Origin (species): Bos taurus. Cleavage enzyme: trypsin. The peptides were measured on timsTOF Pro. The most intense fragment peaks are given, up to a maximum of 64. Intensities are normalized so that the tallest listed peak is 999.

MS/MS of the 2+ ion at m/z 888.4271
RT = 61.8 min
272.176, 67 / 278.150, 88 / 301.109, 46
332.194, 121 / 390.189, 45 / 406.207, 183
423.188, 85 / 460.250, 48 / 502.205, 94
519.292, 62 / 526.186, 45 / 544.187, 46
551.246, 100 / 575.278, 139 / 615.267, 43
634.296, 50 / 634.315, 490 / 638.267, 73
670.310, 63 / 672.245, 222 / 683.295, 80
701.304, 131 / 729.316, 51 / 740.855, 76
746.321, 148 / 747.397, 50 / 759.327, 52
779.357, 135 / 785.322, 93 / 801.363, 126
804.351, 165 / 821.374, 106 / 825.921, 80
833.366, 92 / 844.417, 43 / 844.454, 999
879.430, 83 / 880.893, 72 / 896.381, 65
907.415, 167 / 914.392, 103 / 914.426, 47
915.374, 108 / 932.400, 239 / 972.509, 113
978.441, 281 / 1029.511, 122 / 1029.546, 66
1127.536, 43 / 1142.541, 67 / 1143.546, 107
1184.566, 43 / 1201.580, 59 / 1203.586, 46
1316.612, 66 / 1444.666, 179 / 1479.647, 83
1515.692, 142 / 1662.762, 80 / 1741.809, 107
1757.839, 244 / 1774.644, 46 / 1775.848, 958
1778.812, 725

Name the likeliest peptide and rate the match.
IFAQDGDGQPIDIQMK
Posterior probability: 0.99
Lower-ranked matches: -

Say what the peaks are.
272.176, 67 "n/a" / 278.150, 88 "y(2)+" / 301.109, 46 "n/a"
332.194, 121 "b(3)+" / 390.189, 45 "n/a" / 406.207, 183 "y(3)+"
423.188, 85 "n/a" / 460.250, 48 "b(4)+" / 502.205, 94 "n/a"
519.292, 62 "y(4)+" / 526.186, 45 "n/a" / 544.187, 46 "n/a"
551.246, 100 "n/a" / 575.278, 139 "b(5)+" / 615.267, 43 "b(6)-NH3+"
634.296, 50 "n/a" / 634.315, 490 "y(5)+" / 638.267, 73 "n/a"
670.310, 63 "n/a" / 672.245, 222 "n/a" / 683.295, 80 "n/a"
701.304, 131 "n/a" / 729.316, 51 "b(7)-H2O+" / 740.855, 76 "n/a"
746.321, 148 "n/a" / 747.397, 50 "y(6)+" / 759.327, 52 "n/a"
779.357, 135 "n/a" / 785.322, 93 "n/a" / 801.363, 126 "n/a"
804.351, 165 "b(8)+" / 821.374, 106 "n/a" / 825.921, 80 "n/a"
833.366, 92 "n/a" / 844.417, 43 "n/a" / 844.454, 999 "y(7)+"
879.430, 83 "parent-H2O++" / 880.893, 72 "n/a" / 896.381, 65 "n/a"
907.415, 167 "n/a" / 914.392, 103 "b(9)-H2O+" / 914.426, 47 "n/a"
915.374, 108 "b(9)-NH3+" / 932.400, 239 "b(9)+" / 972.509, 113 "y(8)+"
978.441, 281 "n/a" / 1029.511, 122 "n/a" / 1029.546, 66 "y(9)+"
1127.536, 43 "y(10)-NH3+" / 1142.541, 67 "b(11)+" / 1143.546, 107 "n/a"
1184.566, 43 "y(11)-NH3+" / 1201.580, 59 "y(11)+" / 1203.586, 46 "n/a"
1316.612, 66 "y(12)+" / 1444.666, 179 "y(13)+" / 1479.647, 83 "n/a"
1515.692, 142 "y(14)+" / 1662.762, 80 "y(15)+" / 1741.809, 107 "n/a"
1757.839, 244 "n/a" / 1774.644, 46 "n/a" / 1775.848, 958 "parent+"
1778.812, 725 "n/a"

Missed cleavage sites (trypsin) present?
No site was missed.